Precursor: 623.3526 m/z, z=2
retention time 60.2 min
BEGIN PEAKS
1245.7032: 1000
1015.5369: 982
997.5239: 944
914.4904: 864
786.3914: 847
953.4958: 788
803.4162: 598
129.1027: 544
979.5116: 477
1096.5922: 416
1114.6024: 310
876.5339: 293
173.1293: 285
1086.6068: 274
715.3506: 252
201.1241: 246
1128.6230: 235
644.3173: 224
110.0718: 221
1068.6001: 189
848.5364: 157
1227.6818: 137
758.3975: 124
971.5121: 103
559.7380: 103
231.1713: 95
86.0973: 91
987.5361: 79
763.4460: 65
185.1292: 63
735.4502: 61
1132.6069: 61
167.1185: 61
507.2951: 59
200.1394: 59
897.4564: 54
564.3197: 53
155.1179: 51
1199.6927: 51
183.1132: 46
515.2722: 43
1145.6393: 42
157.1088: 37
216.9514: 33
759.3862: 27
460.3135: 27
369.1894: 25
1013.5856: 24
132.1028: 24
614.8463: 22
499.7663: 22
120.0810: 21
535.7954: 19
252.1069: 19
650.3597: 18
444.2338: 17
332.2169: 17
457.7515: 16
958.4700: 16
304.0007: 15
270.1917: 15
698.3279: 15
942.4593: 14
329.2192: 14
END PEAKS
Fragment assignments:
imm L/I 86.10
y1 132.10
internal-TV-CO 173.13
internal-TV-H2O 183.11
internal-AK 200.14
internal-TV 201.12
y2 231.17
internal-KTV 329.22
y3 332.22
b3 444.23
b8^2 457.75
y4 460.31
b9-NH3^2 499.77
b4 515.27
precursor-NH3^2 614.85
b5 644.32
b6-NH3 698.33
b6 715.35
a7 758.40
b7 786.39
b8-NH3 897.46
b8 914.49
y9-NH3 971.51
a9 987.54
b9-H2O 997.52
b9 1015.54
a10 1086.61
b10-H2O 1096.59
b10 1114.60
precursor 1245.70
Peptide call: RTWAEAAKTVL
Estimated confidence: 0.99
Close rivals: none found
Mass error: +2.3 ppm
Matched intensity: 62%
Protein: Putative Polycomb group protein ASXL2 (ASXL2, Q76L83)
Residues: 11-21
Apparently also in the isolation window: RLPPEGILHNV, 2+, precursor 622.86. Ions: b2 270.19, y3 369.19, b6 650.36, b7 763.45, b8 876.53, b9 1013.59

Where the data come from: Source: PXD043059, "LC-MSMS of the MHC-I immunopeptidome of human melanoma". Organism: Homo sapiens. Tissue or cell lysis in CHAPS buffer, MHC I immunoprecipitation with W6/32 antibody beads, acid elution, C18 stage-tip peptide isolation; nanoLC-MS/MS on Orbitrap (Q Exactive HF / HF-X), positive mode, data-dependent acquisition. Sample details: extract: MHC class I immunoprecipitated peptides. The peptides were analyzed without enzymatic digestion.